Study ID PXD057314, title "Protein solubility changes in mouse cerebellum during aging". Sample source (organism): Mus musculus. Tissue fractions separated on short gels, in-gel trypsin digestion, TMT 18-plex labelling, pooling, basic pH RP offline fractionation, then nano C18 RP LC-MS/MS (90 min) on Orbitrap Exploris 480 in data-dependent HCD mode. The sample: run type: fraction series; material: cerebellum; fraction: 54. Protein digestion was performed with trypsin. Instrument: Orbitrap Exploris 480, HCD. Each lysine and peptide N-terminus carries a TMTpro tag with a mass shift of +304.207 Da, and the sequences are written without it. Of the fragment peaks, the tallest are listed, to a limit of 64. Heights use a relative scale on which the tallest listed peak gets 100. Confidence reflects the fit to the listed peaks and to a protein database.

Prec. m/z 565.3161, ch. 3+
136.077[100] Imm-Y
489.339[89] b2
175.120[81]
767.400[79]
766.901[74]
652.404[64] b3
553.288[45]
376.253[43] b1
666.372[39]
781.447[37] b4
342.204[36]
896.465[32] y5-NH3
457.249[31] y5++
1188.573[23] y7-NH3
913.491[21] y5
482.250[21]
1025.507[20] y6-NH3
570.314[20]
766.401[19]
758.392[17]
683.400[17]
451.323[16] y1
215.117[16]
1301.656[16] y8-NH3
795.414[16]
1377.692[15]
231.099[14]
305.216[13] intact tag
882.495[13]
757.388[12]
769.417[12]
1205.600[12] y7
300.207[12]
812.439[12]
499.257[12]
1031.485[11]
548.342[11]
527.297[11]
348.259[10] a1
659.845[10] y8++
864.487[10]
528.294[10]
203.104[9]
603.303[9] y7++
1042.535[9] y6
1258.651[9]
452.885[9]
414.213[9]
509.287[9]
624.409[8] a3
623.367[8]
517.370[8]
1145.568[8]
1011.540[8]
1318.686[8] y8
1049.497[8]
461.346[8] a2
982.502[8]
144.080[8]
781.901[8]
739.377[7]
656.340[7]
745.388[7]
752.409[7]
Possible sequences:
  AIYESPDYK, probability 80%
  other, probability 20%
Precursor neutral mass: 1692.926 Da